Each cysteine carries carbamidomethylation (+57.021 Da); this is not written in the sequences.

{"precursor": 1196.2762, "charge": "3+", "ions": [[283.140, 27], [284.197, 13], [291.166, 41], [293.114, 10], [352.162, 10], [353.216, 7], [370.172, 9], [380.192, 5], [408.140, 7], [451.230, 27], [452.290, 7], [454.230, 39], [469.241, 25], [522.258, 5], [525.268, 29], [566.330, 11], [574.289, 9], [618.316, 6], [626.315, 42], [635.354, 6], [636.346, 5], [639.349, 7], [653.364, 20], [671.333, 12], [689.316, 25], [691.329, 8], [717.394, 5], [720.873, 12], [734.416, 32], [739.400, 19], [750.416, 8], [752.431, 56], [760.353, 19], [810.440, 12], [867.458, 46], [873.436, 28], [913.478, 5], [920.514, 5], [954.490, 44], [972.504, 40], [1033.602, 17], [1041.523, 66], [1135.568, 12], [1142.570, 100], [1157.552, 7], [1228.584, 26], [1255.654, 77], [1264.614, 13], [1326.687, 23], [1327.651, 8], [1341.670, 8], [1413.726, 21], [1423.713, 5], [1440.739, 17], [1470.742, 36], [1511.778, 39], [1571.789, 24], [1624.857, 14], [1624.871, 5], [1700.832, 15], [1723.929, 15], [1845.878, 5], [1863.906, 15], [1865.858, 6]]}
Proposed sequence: AIVPNASVPALYEDALVYETGSAITSSGALTAYSGK
Estimated probability: 99%
Competing matches: none in contention
Mods: none
Precursor error: -0.6 ppm
Explained intensity: 77%
Bonds covered: 26 of 35
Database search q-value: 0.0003
Precursor neutral mass: 3585.807 Da
Cleavage: one end was not made by the enzyme
Stretches of unproven order: A1-V3, P4-A6, P9-A10, Y12-D14, S34-K36
Interpreted peaks: int PNA at 283.140; b3 at 284.197; y3 at 291.166; int YE at 293.114; int PNAS at 370.172; int YED at 408.140; y4 at 454.230; int PNASV at 469.241; y5 at 525.268; b6 at 566.330; int PALYE at 574.289; y6 at 626.315; b7-H2O at 635.354; b7 at 653.364; int PALYED at 689.316; b8-H2O at 734.416; y7 at 739.400; b8 at 752.431; y8 at 810.440; y9 at 867.458; b10 at 920.514; y10 at 954.490; b11 at 1033.602; y11 at 1041.523; y12 at 1142.570; y13 at 1255.654; y14 at 1326.687; y15 at 1413.726; b14-NH3 at 1423.713; b14 at 1440.739; y16 at 1470.742; b15 at 1511.778; y17 at 1571.789; b16 at 1624.857; y18 at 1700.832; b17 at 1723.929; y19-H2O at 1845.878; y19 at 1863.906

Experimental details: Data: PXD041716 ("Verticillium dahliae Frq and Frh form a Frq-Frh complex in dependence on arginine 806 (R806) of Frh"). The specimen is from Verticillium dahliae JR2. Sample conditions: strain: JR2; material: mycelium; medium: simulated xylem medium; time: 2 days; extract: GFP pull-down eluate. Digestion was done with trypsin. Measurements were performed with Q Exactive HF as the instrument. These are deconvoluted peaks, so an ion of higher charge, the precursor included, can appear at its 1+ m/z.